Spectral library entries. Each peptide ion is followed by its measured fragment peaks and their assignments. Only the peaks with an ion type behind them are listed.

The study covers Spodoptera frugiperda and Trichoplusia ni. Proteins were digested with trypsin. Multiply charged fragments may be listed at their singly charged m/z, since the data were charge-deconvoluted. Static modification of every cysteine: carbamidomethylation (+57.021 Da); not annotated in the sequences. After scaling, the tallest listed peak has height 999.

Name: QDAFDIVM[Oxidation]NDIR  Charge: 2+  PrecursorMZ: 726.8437
120.081 614 Imm-F
175.119 163 y1
216.098 181 a2
226.082 251 b2-H2O
227.066 105 b2-NH3
244.093 503 b2
263.103 113 int FD
288.203 982 y2
297.119 205 b3-H2O
298.103 225 b3-NH3
315.131 409 b3
334.142 83 int DAF
445.173 103 b4-NH3
559.215 264 b5-H2O
560.200 482 b5-NH3
600.311 250 y5-CH4SO
664.307 559 y5
699.377 879 y6-CH4SO
763.379 907 y6
812.464 485 y7-CH4SO
876.461 479 y7
927.491 821 y8-CH4SO
991.488 999 y8
1074.563 307 y9-CH4SO
1138.552 590 y9
1145.596 464 y10-CH4SO
1209.594 469 y10
Estimated probability: 0.99